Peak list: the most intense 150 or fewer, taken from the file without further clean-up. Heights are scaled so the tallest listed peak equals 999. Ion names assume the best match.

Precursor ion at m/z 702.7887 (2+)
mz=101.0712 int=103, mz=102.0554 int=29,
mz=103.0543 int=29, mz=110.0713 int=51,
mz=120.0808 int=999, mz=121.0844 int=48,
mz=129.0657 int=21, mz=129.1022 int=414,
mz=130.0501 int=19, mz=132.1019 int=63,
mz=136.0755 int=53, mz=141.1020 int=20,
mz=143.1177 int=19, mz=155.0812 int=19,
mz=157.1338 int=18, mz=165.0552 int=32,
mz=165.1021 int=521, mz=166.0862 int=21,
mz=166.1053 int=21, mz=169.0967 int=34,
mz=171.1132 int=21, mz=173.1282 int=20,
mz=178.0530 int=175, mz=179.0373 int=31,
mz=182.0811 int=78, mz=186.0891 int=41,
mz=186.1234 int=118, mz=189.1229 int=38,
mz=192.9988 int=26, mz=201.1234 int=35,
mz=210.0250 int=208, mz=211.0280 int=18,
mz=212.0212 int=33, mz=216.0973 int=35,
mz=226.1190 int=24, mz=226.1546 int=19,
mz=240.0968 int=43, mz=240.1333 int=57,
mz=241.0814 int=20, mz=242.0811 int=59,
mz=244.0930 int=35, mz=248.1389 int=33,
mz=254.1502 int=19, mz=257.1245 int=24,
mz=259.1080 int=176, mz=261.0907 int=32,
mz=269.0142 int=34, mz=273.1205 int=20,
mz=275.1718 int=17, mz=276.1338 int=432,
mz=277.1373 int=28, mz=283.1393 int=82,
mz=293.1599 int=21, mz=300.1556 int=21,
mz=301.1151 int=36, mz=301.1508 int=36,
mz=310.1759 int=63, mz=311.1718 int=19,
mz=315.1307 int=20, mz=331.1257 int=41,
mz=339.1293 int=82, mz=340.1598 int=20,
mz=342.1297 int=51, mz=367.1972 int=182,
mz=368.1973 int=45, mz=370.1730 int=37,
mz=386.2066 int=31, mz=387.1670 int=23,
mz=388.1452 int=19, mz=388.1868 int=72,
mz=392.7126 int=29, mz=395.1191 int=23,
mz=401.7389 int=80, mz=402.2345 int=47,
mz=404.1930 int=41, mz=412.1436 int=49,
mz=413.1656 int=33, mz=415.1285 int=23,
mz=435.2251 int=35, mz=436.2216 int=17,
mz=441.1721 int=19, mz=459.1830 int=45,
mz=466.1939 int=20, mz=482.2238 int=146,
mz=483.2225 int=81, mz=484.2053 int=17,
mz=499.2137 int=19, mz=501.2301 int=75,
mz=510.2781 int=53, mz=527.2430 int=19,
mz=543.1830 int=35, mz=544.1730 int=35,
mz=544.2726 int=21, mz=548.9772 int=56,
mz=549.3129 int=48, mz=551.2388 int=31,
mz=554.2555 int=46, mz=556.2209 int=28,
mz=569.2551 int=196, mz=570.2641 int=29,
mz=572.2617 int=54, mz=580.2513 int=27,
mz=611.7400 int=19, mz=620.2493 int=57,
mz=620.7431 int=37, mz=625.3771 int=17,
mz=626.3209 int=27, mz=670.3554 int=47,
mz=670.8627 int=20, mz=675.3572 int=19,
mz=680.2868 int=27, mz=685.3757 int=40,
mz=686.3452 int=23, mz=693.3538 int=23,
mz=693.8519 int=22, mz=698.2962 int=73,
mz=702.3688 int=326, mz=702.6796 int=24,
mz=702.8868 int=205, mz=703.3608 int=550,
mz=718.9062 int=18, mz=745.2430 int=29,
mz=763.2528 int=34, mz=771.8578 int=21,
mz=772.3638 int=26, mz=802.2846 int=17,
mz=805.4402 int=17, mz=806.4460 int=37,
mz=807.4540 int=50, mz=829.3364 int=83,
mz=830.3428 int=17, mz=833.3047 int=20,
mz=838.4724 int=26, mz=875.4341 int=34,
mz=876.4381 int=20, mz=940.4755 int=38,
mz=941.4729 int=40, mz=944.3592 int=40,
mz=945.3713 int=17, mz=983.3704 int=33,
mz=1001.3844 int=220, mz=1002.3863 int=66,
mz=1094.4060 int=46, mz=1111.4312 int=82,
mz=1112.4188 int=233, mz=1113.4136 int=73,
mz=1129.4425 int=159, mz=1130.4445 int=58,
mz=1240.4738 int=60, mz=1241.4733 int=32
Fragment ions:
101.07	imm(Q)
102.06	imm(E)
120.08	imm(F)
121.08	imm(F)+i
136.08	imm(Y)
182.08	y1
186.12	int(GK)
248.14	a2
257.12	int(QQ)
259.11	b2-NH3
261.09	int(ME)
276.13	b2
277.14	b2+i
301.12	int(QGD)
301.15	int(N(+0.98)GK)
310.18	y2
367.20	y3
368.20	y3+i
387.17	b3-NH3
404.19	b3
482.22	y4
483.22	y4+i
551.24	y5-H2O
556.22	y10-H2O^2
569.26	y5
620.25	y11-H2O^2
620.74	y11-NH3^2
680.29	y6-H2O
698.30	y6
829.34	y7
830.34	y7+i
944.36	y8
983.37	y9-H2O
1001.38	y9
1002.39	y9+i
1111.43	y10-H2O
1112.42	y10-NH3
1113.41	y10-NH3+i
1129.44	y10
1130.44	y10+i
1240.47	y11-NH3
1241.47	y11-NH3+i
Candidate peptides:
1. FQQGDMESN(+0.98)GKY	99%
Modifications: deamidation on N9
Elemental formula: C59H85N15O23S
Precursor mass error: -2.5 ppm
Share of listed intensity explained: 44%
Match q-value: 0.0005
Protein match: Glucose-6-phosphate isomerase (GPI, P06744)
Position in protein: 352-363
Order not shown by the fragments: F1-Q2

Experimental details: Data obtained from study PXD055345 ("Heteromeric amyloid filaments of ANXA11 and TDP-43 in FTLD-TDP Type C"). This one is from Homo sapiens. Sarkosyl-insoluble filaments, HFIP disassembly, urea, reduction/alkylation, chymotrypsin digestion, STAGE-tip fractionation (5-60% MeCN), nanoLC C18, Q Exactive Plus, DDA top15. Experimental condition: material: prefrontal cortex, sarkosyl-insoluble filament extract; clinical group: FTLD-TDP type C; extract: sarkosyl-insoluble, chymotrypsin digest; fraction: 1. For digestion, chymotrypsin was used. The spectra come from Q Exactive Plus, and fragmentation was by HCD.